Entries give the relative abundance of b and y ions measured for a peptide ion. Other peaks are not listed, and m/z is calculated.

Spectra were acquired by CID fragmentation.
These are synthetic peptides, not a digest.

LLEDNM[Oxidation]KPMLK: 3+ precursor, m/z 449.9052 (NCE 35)
227.175; 7 "b2"
439.235; 2 "y7(2+)"
496.749; 4 "y8(2+)"
561.270; 100 "y9(2+)"
617.812; 31 "y10(2+)"

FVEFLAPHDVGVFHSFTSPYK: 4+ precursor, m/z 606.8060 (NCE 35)
247.144; 5 "b2"
376.187; 2 "b3"
540.932; 2 "y14(3+)"
573.283; 6 "y15(3+)"
596.962; 11 "y16(3+)"
635.317; 6 "y11(2+)"
636.339; 1 "b5"
683.679; 20 "y18(3+)"
726.693; 100 "y19(3+)"
759.716; 3 "y20(3+)"
760.037; 4 "b20(3+)"
859.420; 8 "y15(2+)"
894.939; 3 "y16(2+)"
951.481; 2 "y17(2+)"

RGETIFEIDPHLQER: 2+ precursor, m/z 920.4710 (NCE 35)
779.416; 100 "y6"
833.415; 4 "b7"
1007.527; 2 "y8"
1061.526; 93 "b9"
1665.823; 1 "b14"

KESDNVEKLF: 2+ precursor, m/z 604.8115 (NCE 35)
258.145; 4 "b2"
279.170; 12 "y2"
407.265; 10 "y3"
460.204; 17 "b4"
465.730; 3 "b8(2+)"
476.243; 1 "y8(2+)"
522.272; 100 "b9(2+)"
536.308; 6 "y4"
574.247; 3 "b5"
635.376; 2 "y5"
673.315; 11 "b6"
749.419; 12 "y6"
802.358; 24 "b7"
864.446; 1 "y7"
930.453; 42 "b8"
951.478; 10 "y8"
1043.537; 1 "b9"
1080.521; 10 "y9"

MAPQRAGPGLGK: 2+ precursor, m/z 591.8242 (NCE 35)
204.134; 3 "y2"
317.218; 1 "y3"
374.240; 1 "y4"
471.293; 5 "y5"
490.785; 100 "y10(2+)"
526.304; 8 "y11(2+)"
528.314; 3 "y6"
584.297; 9 "b5"
599.351; 2 "y7"
655.334; 5 "b6"
712.356; 5 "b7"
755.452; 3 "y8"
866.430; 2 "b9"
979.514; 7 "b10"
980.564; 12 "y10"
1036.536; 3 "b11"

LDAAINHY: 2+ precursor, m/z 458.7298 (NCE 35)
182.081; 6 "y1"
229.118; 53 "b2"
300.155; 24 "b3"
319.140; 4 "y2"
344.674; 5 "y6(2+)"
368.193; 4 "b7(2+)"
371.193; 30 "b4"
433.183; 47 "y3"
484.277; 17 "b5"
546.267; 82 "y4"
598.320; 1 "b6"
617.304; 38 "y5"
688.341; 100 "y6"
735.378; 6 "b7"
803.368; 14 "y7"

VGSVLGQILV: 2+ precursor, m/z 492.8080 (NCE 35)
231.170; 33 "y2"
244.129; 1 "b3"
343.198; 10 "b4"
344.254; 31 "y3"
456.282; 53 "b5"
472.313; 16 "y4"
513.303; 9 "b6"
529.334; 46 "y5"
641.362; 41 "b7"
642.419; 36 "y6"
741.487; 3 "y7"
754.446; 64 "b8"
867.530; 100 "b9"

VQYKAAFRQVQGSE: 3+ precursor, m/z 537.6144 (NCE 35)
228.134; 6 "b2"
235.092; 4 "y2"
292.114; 10 "y3"
391.198; 2 "b3"
402.204; 4 "y7(2+)"
420.173; 9 "y4"
475.738; 4 "y8(2+)"
482.772; 19 "b8(2+)"
511.257; 4 "y9(2+)"
519.293; 4 "b4"
546.775; 4 "y10(2+)"
596.335; 21 "b10(2+)"
610.823; 3 "y11(2+)"
647.299; 2 "y6"
660.365; 51 "b11(2+)"
661.367; 62 "b6"
688.875; 20 "b12(2+)"
692.354; 18 "y12(2+)"
732.391; 100 "b13(2+)"
756.384; 6 "y13(2+)"
964.536; 1 "b8"
1092.543; 1 "y10"

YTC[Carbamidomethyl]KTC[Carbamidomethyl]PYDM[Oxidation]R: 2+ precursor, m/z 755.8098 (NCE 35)
265.118; 1 "b2"
322.154; 60 "y2"
407.665; 18 "b6(2+)"
425.149; 9 "b3"
437.181; 4 "y3"
543.739; 5 "y8(2+)"
553.244; 14 "b4"
600.245; 3 "y4"
623.754; 49 "y9(2+)"
654.292; 22 "b5"
674.278; 14 "y10(2+)"
697.297; 52 "y5"
814.322; 26 "b6"
857.328; 50 "y6"
911.375; 1 "b7"
958.376; 73 "y7"
1074.438; 5 "b8"
1086.471; 15 "y8"
1189.465; 100 "b9"
1246.501; 5 "y9"
1336.501; 2 "b10"

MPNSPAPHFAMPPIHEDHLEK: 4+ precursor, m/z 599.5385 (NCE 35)
229.101; 2 "b2"
276.155; 2 "y2"
343.143; 2 "b3"
385.688; 1 "y6(2+)"
416.692; 11 "b8(2+)"
430.175; 3 "b4"
454.217; 7 "y7(2+)"
490.226; 5 "b9(2+)"
510.759; 2 "y8(2+)"
521.926; 1 "y13(3+)"
525.745; 4 "b10(2+)"
526.298; 10 "y4"
527.228; 5 "b5"
542.595; 5 "b15(3+)"
559.285; 2 "y9(2+)"
567.612; 100 "y14(3+)"
585.610; 3 "b16(3+)"
591.265; 13 "b11(2+)"
607.812; 9 "y10(2+)"
623.642; 2 "y16(3+)"
623.952; 6 "b17(3+)"
639.792; 2 "b12(2+)"
641.325; 2 "y5"
655.993; 27 "y17(3+)"
669.638; 2 "b18(3+)"
673.332; 6 "y11(2+)"
685.004; 22 "y18(3+)"
688.318; 2 "b13(2+)"
695.318; 1 "b7"
707.333; 5 "b19(3+)"
708.851; 11 "y12(2+)"
723.018; 12 "y19(3+)"
744.860; 5 "b14(2+)"
750.347; 15 "b20(3+)"
770.368; 7 "y6"
782.385; 19 "y13(2+)"
813.389; 1 "b15(2+)"
832.377; 2 "b8"
850.914; 3 "y14(2+)"
899.441; 4 "y15(2+)"
907.427; 3 "y7"
983.486; 8 "y17(2+)"
1027.002; 3 "y18(2+)"
1050.483; 2 "b10"
1117.564; 1 "y9"
1181.523; 1 "b11"
1214.616; 1 "y10"

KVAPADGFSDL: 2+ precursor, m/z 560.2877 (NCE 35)
228.171; 3 "b2"
247.129; 5 "y2"
299.208; 53 "b3"
334.161; 3 "y3"
467.298; 14 "b5"
481.229; 10 "y4"
494.740; 30 "b10(2+)"
538.251; 7 "y5"
582.325; 3 "b6"
639.346; 6 "b7"
653.278; 12 "y6"
724.315; 2 "y7"
786.414; 9 "b8"
821.368; 100 "y8"
873.446; 9 "b9"
892.405; 8 "y9"
988.473; 11 "b10"

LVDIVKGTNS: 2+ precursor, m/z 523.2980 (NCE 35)
213.160; 48 "b2"
220.093; 5 "y2"
321.140; 3 "y3"
328.187; 22 "b3"
359.708; 2 "y7(2+)"
378.162; 8 "y4"
417.222; 2 "y8(2+)"
441.271; 26 "b4"
466.756; 4 "y9(2+)"
470.777; 16 "b9(2+)"
506.257; 48 "y5"
540.339; 16 "b5"
605.325; 43 "y6"
668.434; 8 "b6"
718.409; 14 "y7"
725.456; 1 "b7"
826.503; 11 "b8"
833.436; 100 "y8"
932.505; 3 "y9"
940.546; 2 "b9"